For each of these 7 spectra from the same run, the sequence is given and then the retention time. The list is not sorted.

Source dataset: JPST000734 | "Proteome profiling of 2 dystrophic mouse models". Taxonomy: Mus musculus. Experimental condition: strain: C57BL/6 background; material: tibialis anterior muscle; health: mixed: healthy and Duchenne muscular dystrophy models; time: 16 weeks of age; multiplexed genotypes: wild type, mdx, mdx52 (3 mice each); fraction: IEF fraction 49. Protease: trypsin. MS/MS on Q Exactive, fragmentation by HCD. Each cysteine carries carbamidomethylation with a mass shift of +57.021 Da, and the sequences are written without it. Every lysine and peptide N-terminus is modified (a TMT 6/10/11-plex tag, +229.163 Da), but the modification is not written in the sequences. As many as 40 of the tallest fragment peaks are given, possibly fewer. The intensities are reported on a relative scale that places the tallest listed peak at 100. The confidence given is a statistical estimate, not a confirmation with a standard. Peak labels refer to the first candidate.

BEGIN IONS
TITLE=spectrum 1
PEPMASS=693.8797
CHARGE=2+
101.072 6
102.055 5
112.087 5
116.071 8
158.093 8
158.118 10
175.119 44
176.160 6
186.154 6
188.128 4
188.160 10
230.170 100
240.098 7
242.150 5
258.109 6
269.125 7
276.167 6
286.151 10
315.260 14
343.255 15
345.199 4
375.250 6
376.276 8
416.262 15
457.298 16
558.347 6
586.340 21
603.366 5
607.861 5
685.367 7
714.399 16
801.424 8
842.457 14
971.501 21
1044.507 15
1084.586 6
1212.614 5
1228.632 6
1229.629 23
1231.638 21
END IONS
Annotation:
101.07  imm Q
102.06  imm E
112.09  imm R-NH3
158.09  y1-NH3
175.12  y1
230.17  tag ion
240.10  int. EQ-H2O
242.15  int. LQ
258.11  int. EQ
286.15  y2-NH3
315.26  a1
343.26  b1
416.26  y3
457.30  b2
558.35  a3
586.34  b3
685.37  precursor-NH3^2+
714.40  b4
801.42  y6
842.46  b5
971.50  b6
1044.51  y8
1084.59  b7
Candidate peptides:
- LNEQQELQR (confidence 0.99)
RT: 27.9 min

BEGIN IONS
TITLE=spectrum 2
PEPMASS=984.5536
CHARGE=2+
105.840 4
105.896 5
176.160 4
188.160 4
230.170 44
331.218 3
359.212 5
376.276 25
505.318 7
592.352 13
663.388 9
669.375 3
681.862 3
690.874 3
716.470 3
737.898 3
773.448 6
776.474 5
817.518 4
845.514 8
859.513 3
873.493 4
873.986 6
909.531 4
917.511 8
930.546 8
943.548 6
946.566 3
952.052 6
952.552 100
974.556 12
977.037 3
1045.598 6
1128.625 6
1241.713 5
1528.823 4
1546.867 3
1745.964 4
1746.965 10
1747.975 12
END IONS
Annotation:
230.17  tag ion
331.22  a1
359.21  b1
376.28  y1
505.32  y2
592.35  y3
663.39  y4
716.47  b2
776.47  y5
817.52  a3
845.51  b3
859.51  y6-CH4SO
930.55  y7-CH4SO
946.57  a4
952.55  precursor-CH4SO^2+
974.56  b4
1045.60  b5
1128.63  b6-CH4SO
1241.71  b7-CH4SO
1528.82  b10-CH4SO
Candidate peptides:
- EKEEAM[+15.9949]LASEK (confidence 0.99)
RT: 29.1 min

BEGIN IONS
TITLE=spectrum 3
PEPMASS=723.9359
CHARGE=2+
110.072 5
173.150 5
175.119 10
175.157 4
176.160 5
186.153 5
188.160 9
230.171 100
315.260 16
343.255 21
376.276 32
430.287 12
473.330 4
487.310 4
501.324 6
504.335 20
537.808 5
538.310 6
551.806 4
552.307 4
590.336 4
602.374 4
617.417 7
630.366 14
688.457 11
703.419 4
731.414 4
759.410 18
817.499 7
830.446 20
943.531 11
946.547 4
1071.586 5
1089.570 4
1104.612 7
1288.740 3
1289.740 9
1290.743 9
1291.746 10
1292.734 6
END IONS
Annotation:
230.17  tag ion
315.26  a1
343.26  b1
376.28  y1
430.29  b2
473.33  a3
487.31  y2-NH3
501.32  b3
504.34  y2
602.37  a4
617.42  y3
630.37  b4
688.46  y4
731.41  a5
759.41  b5
817.50  y5
830.45  b6
943.53  b7
946.55  y6
1071.59  b8
1104.61  y8
Candidate peptides:
- LSAEEAIQK (confidence 0.99)
RT: 39.3 min

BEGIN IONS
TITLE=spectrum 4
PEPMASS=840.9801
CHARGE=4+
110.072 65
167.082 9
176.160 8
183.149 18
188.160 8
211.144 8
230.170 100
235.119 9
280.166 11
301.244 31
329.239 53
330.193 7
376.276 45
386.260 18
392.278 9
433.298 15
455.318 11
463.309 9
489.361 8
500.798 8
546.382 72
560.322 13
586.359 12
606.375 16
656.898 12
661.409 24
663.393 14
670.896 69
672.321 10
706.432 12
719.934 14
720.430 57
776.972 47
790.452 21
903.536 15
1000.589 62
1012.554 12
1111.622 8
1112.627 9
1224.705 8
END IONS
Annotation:
110.07  imm H
183.15  int. LP-CO
211.14  int. LP
230.17  tag ion
235.12  int. HP
301.24  a1
329.24  b1
376.28  y1
392.28  b3^2+
455.32  int. PK
489.36  y2
500.80  y7^2+
546.38  y3
560.32  y8-H2O^2+
606.38  b7^2+
661.41  y4
670.90  b8^2+
720.43  b9^2+
776.97  b10^2+
790.45  y5
903.54  y6
1000.59  y7
1112.63  b17^2+
Candidate peptides:
- VPKPTTEEVLPSLTSADHPLEDGLK (confidence 0.99)
RT: 50.4 min

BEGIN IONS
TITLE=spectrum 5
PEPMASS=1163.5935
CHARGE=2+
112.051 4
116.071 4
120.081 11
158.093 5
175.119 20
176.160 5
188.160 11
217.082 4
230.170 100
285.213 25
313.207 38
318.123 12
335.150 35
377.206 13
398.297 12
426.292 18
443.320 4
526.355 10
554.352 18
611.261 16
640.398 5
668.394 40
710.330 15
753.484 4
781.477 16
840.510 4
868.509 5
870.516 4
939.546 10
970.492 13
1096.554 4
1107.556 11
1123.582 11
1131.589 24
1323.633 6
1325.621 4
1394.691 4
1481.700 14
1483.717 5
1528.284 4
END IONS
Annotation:
120.08  imm F
158.09  y1-NH3
175.12  y1
230.17  tag ion
318.12  y2-NH3
335.15  y2
377.21  b1
426.29  b2-CH4SO
554.35  b3-CH4SO
611.26  y4
668.39  b4-CH4SO
710.33  y5
781.48  b5-CH4SO
868.51  b6-CH4SO
939.55  b7-CH4SO
1107.56  y9
1131.59  precursor-CH4SO^2+
1323.63  y11
1481.70  y13
Candidate peptides:
- M[+15.9949]LQNLSASEGQLVVFECR (confidence 0.99)
RT: 53.4 min

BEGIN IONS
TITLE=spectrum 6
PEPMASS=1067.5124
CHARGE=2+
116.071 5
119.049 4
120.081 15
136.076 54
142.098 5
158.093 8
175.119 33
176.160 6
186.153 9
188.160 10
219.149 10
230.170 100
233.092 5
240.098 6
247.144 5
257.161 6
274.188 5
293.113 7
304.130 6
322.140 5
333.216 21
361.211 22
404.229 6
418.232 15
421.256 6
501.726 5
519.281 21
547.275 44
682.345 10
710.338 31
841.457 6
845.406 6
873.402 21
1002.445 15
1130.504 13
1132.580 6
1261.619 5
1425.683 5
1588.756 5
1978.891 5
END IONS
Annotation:
120.08  imm F
136.08  imm Y
158.09  y1-NH3
175.12  y1
219.15  int. VF-CO
230.17  tag ion
247.14  int. VF
257.16  y2-NH3
274.19  y2
293.11  int. EY
304.13  int. YSA-H2O
322.14  int. YSA
333.22  a1
361.21  b1
404.23  y3-NH3
418.23  b2
421.26  y3
519.28  a3
547.28  b3
682.35  a4
710.34  b4
841.46  y7
845.41  a5
873.40  b5
1002.45  b6
1130.50  b7
1132.58  y9
1261.62  y10
Candidate peptides:
- MGEYYEQYSAYVFVR (confidence 0.99)
RT: 55.7 min

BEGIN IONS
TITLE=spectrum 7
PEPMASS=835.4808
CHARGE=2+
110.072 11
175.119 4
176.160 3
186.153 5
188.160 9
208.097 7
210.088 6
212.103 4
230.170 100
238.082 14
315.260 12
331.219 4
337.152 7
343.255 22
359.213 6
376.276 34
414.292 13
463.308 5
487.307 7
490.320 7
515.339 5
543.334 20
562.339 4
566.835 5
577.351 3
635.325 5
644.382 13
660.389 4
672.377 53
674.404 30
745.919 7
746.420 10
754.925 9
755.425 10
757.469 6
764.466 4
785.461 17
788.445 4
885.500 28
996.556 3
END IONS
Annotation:
212.10  int. PN
230.17  tag ion
315.26  a1
343.26  b1
376.28  y1
414.29  b2
490.32  y2
515.34  a3
543.33  b3
577.35  y3
644.38  a4
672.38  b4
674.40  y4
757.47  a5
785.46  b5
788.45  y5
885.50  y6
996.56  b7
Candidate peptides:
- LAEEIPNPSNK (confidence 0.99)
RT: 43.5 min